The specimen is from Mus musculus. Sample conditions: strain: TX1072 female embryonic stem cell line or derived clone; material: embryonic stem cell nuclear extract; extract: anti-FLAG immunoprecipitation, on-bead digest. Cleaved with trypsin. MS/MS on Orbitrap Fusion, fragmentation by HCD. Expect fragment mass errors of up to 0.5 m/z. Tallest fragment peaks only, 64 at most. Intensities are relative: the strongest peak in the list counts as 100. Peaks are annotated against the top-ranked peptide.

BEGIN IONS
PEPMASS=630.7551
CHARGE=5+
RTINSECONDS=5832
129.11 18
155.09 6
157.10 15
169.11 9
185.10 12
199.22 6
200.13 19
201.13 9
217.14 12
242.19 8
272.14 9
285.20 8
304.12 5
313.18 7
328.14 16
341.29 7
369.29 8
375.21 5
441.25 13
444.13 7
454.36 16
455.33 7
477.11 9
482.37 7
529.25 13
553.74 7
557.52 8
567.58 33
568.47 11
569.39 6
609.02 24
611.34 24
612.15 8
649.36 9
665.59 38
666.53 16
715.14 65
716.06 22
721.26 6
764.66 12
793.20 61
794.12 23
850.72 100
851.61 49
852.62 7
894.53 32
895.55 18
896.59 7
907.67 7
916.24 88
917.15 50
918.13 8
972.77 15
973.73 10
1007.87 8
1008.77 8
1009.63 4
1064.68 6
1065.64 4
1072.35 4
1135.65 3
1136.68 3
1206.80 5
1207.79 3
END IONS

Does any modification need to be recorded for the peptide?
None to report.

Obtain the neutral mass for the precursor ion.
3148.739 Da; that is (m/z − 1.00728) times 5.

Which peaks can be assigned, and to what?
272.14 (y2), 557.52 (y9++), 609.02 (y10++), 665.59 (y11++), 764.66 (y13++), 793.20 (y14++), 529.25 (y14+++), 850.72 (y15++), 916.24 (y16++), 611.34 (y16+++), 972.77 (y17++), 1072.35 (y20++), 242.19 (b2), 341.29 (b3), 454.36 (b4), 894.53 (b8), 1064.68 (b10), 1135.65 (b11), 1206.80 (b12), 157.10 (y1-H2O), 313.18 (a3), 567.58 (b5 or y15+++), 715.14 (y12++ or y20+++), 1007.87 (y18++ or b9), 895.55 (b8 13C), 1065.64 (b10 13C), 1207.79 (b12 13C)

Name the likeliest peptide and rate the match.
LKVILPDDIGAALMDGVVLCHLANHIRPR (0.99)